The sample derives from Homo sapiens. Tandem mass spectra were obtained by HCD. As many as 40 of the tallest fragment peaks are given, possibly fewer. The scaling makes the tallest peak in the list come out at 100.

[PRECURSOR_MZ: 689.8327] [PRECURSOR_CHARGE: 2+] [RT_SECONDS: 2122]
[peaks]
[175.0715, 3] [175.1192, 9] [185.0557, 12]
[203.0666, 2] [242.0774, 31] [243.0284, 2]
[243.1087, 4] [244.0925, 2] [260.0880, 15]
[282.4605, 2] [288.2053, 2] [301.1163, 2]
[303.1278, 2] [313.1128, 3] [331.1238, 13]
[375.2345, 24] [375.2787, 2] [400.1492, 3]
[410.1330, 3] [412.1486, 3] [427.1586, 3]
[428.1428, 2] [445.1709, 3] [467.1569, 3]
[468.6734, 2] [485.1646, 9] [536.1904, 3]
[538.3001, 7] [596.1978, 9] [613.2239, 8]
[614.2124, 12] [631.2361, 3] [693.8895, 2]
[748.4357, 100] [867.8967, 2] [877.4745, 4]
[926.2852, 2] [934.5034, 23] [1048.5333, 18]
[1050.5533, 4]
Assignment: DSGANGEPLYSIR [99%]
Modifications: none
Monoisotopic mass: 1377.6525 Da
Error: -1.2 ppm
Protein: Protocadherin-12 (PCDH12, Q9NPG4)
Location: 627-639
Taxon: Homo sapiens
Precursor neutral mass: 1377.651 Da
Residues the ladder does not order: D1-S2, P8-L9
Fragment matches:
175.1192  y1
288.2053  y2
375.2345  y3
538.3001  y4
748.4357  y6
877.4745  y7
934.5034  y8
1048.5333  y9
203.0666  b2
260.0880  b3
331.1238  b4
445.1709  b5
631.2361  b7
185.0557  b2-18
242.0774  b3-18
313.1128  b4-18
427.1586  b5-18
428.1428  b5-17
485.1646  b6-17
613.2239  b7-18
614.2124  b7-17
175.0715  a2
303.1278  a4
243.1087  internal GAN
301.1163  internal NGE